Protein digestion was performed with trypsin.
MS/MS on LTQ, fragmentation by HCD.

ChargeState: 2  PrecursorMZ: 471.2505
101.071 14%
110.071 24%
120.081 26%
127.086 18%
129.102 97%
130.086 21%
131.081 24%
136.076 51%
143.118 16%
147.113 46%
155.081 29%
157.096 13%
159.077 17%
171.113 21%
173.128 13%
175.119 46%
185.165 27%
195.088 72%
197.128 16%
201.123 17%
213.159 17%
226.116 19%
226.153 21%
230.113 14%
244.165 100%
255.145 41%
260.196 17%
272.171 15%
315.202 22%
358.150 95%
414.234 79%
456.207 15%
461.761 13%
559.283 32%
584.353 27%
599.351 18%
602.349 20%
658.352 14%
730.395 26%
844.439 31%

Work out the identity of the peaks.
147.113 → y1
244.165 → y2
844.439 → y8
155.081 → b2
456.207 → b5
129.102 → y1-H2O
130.086 → y1-NH3
226.153 → y2-H2O
127.086 → a2

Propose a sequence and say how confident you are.
PGSVDIEPK (secure, 99%)

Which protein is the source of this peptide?
Photosystem I chlorophyll a/b-binding protein 6, chloroplastic (LHCA6, Q8LCQ4), residues 175 to 183; the same sequence is also encoded elsewhere (other genes: 1).